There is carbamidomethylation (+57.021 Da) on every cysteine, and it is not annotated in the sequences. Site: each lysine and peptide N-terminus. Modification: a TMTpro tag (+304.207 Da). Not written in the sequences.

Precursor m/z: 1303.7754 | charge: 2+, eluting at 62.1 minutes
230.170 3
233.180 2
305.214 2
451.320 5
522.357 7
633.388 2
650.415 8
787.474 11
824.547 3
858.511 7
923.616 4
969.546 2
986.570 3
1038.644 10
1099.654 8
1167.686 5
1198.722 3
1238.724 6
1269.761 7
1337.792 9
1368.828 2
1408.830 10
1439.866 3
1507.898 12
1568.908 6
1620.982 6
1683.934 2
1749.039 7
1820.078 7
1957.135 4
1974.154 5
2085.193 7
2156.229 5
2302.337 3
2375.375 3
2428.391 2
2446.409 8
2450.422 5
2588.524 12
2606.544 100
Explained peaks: cleaved tag = 305.21; y(1) = 451.32; y(2) = 522.36; y(3)-NH3 = 633.39; y(3) = 650.42; y(4) = 787.47; b(2) = 824.55; y(5) = 858.51; b(3) = 923.62; y(6)-NH3 = 969.55; y(6) = 986.57; b(4) = 1038.64; y(7) = 1099.65; b(5) = 1167.69; y(8) = 1198.72; b(6) = 1238.72; y(9) = 1269.76; b(7) = 1337.79; y(10) = 1368.83; b(8) = 1408.83; y(11) = 1439.87; b(9) = 1507.90; y(12) = 1568.91; b(10) = 1620.98; y(13) = 1683.93; b(11) = 1749.04; b(12) = 1820.08; b(13) = 1957.14; b(14) = 2085.19; b(15) = 2156.23; prec = 2606.54
ID: SKVDEAVAVLQAHQAK
Probability: 0.99
Close rivals: none
Theoretical neutral mass: 2605.5373 Da
Precursor error: -0.4 ppm
Share of listed intensity explained: 86%
Bonds covered: 14 of 15
Taxon: Rattus norvegicus

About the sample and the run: Organism of origin: Rattus norvegicus. Experimental condition: material: hippocampus; time: aged (70 weeks old at start); tmt mix: ethanol gavage and water gavage rats; fraction: 11. Proteins were cut into peptides with trypsin. The instrument in this experiment was Q Exactive HF.